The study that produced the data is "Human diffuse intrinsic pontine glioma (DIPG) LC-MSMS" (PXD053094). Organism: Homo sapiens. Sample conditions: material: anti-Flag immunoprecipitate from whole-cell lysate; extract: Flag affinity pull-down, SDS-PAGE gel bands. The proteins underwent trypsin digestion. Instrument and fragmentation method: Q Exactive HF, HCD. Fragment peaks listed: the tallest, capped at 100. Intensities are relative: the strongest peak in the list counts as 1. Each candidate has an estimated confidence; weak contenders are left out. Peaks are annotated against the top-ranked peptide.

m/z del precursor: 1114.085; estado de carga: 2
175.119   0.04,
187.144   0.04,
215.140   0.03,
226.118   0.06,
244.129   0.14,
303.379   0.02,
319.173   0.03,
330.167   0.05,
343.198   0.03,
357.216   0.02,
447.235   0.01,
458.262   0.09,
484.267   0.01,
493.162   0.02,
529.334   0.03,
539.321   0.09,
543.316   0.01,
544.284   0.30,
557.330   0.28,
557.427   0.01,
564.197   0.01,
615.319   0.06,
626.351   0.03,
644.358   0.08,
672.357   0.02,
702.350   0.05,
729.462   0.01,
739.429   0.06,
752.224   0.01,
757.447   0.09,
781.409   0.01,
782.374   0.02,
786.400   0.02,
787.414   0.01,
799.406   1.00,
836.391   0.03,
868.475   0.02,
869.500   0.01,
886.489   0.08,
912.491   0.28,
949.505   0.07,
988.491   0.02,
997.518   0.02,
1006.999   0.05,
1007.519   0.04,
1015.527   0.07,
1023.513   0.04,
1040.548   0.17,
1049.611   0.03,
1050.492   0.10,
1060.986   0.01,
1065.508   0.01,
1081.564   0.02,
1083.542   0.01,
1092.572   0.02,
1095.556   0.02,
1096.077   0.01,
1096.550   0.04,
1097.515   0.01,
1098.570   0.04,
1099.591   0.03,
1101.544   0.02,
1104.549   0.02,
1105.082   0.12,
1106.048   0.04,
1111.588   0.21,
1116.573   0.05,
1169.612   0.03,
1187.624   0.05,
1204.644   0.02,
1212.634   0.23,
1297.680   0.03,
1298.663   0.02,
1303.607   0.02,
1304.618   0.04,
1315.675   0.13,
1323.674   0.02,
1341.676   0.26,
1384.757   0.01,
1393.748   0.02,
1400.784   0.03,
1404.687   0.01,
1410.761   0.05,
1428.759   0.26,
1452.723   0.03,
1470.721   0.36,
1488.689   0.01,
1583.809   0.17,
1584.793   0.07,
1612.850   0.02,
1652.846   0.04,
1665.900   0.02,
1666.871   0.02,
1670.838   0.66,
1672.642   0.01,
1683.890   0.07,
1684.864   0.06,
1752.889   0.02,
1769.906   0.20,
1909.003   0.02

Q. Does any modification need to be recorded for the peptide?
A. No, none to report.

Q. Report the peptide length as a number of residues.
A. Residues: 21.

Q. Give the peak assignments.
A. 175.12 (y1) | 187.14 (a2) | 215.14 (b2) | 226.12 (internal PQ) | 244.13 (internal DK) | 319.17 (y3) | 330.17 (b3) | 343.20 (internal DKV) | 357.22 (internal LDK) | 447.24 (y4) | 458.26 (b4) | 529.33 (a5) | 539.32 (b5-18) | 544.28 (y5) | 557.33 (b5) | 615.32 (y6) | 626.35 (b6-18) | 644.36 (b6) | 702.35 (y7) | 739.43 (b7-18) | 757.45 (b7) | 782.37 (y8-17) | 799.41 (y8) | 868.48 (b8-18) | 886.49 (b8) | 912.49 (y9) | 949.51 (y18(2+)) | 997.52 (b9-18) | 1015.53 (b9) | 1040.55 (y10) | 1098.57 (b10-18) | 1105.08 (precursor-18(2+)) | 1111.59 (y11) | 1116.57 (b10) | 1169.61 (b11-18) | 1187.62 (b11) | 1212.63 (y12) | 1315.68 (b12) | 1323.67 (y13-18) | 1341.68 (y13) | 1410.76 (b13-18) | 1428.76 (b13) | 1452.72 (y14-18) | 1470.72 (y14) | 1583.81 (y15) | 1612.85 (b15) | 1666.87 (b16-17) | 1670.84 (y16) | 1683.89 (b16) | 1752.89 (y17-17) | 1769.91 (y17) | 1909.00 (b18)

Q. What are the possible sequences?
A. TLDKVSLEETAQLPSAPQGSR
Chance of being right: 0.99

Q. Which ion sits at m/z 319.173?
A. The peak at m/z 319.173 is assigned to y3, which represents the last 3 residues (GSR), charge 1+.

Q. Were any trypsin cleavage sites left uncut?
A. After K4; 1 in total.